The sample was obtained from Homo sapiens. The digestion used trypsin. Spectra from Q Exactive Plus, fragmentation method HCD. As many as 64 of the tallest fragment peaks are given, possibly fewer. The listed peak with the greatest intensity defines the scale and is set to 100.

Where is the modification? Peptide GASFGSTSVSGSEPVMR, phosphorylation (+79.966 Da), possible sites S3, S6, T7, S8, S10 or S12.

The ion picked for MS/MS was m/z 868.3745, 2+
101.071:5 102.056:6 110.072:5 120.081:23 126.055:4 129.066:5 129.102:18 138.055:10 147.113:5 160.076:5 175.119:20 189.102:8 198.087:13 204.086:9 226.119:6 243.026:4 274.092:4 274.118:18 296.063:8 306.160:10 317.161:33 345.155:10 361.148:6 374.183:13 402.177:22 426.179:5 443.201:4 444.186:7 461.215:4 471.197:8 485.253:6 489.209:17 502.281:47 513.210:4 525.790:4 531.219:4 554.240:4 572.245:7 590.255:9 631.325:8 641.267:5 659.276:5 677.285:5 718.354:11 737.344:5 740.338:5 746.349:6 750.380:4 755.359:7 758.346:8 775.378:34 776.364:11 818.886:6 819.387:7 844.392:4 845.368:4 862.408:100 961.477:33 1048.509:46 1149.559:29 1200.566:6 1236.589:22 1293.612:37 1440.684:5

It is S3, and not S6, that fits b3 at 296.063, y12 at 1236.589 and y13 at 1293.612. Localization to S3 is in line with y11 at 1149.559, y12 at 1236.589 and y13 at 1293.612; localization to T7 is not. It is S3, and not S8, that fits y10 at 1048.509, y11 at 1149.559 and y13 at 1293.612. It sits on S3: GAS[Phospho]FGSTSVSGSEPVMR.

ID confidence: secure
Assignments:
- 101.071: a2
- 102.056: immonium E
- 120.081: immonium F
- 129.066: b2
- 175.119: y1
- 198.087: b3-H3PO4
- 296.063: b3
- 306.160: y2
- 345.155: b4-H3PO4
- 402.177: b5-H3PO4
- 485.253: y4-NH3
- 489.209: b6-H3PO4
- 502.281: y4
- 590.255: b7-H3PO4
- 631.325: y5
- 677.285: b8-H3PO4
- 718.354: y6
- 755.359: y15-H3PO4++
- 758.346: y7-NH3
- 775.378: y7
- 776.364: b9-H3PO4
- 819.387: precursor-H3PO4++
- 844.392: y8-H2O
- 862.408: y8
- 961.477: y9
- 1048.509: y10
- 1149.559: y11
- 1236.589: y12
- 1293.612: y13
- 1440.684: y14